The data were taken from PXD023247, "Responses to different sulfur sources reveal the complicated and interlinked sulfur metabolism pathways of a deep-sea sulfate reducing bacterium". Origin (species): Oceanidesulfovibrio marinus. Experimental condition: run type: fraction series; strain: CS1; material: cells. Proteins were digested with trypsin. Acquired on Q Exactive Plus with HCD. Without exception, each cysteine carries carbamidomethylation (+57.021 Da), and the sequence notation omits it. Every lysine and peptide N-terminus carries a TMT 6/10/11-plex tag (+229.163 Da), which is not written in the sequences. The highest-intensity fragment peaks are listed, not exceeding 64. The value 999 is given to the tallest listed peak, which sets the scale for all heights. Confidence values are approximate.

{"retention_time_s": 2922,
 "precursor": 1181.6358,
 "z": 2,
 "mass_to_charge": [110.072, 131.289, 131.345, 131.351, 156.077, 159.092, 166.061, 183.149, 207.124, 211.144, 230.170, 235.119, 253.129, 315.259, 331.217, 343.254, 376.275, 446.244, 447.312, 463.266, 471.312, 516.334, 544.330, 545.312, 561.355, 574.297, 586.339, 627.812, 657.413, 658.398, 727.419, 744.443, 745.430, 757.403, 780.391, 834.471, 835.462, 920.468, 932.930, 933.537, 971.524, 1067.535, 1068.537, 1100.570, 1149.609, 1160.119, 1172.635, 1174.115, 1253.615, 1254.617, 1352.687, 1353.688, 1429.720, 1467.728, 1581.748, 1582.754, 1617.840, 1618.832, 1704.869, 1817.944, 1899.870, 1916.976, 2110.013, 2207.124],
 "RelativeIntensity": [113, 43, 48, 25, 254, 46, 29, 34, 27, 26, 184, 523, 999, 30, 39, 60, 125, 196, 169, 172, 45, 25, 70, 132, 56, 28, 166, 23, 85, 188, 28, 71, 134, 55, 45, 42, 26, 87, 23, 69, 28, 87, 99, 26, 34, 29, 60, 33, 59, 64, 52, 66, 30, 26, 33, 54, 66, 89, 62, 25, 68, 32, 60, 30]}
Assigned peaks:
  376.275 y_1 +K
  447.312 y_2 +A
  561.355 y_3 +N
  834.471 y_5 +CL
  933.537 y_6 +V
  1149.609 y_8 +TD
  1617.840 y_12
  1704.869 y_13 +S
  1817.944 y_14 +I
  331.217 b_1 +T
  446.244 b_2 +N[+0.9840]
  545.312 b_3 +V
  658.398 b_4 +I
  745.430 b_5 +S
  971.524 b_7 +PE
  1100.570 b_8 +E
  1429.720 b_11 +LTD
  544.330 y_3-NH3
  657.413 y_4-NH3
  727.419 b_5-H2O
  1172.635 precursor-H2O²⁺
  230.170 whole tag
  1618.832 y_12 isotope
Putative IDs:
- TN[+0.9840]VISPEELTDVCLNAK: high, 99%
Formula: C96[13C]8H174N22[15N]2O35S | Error: +2.8 ppm | Bond coverage: 13 of 16 | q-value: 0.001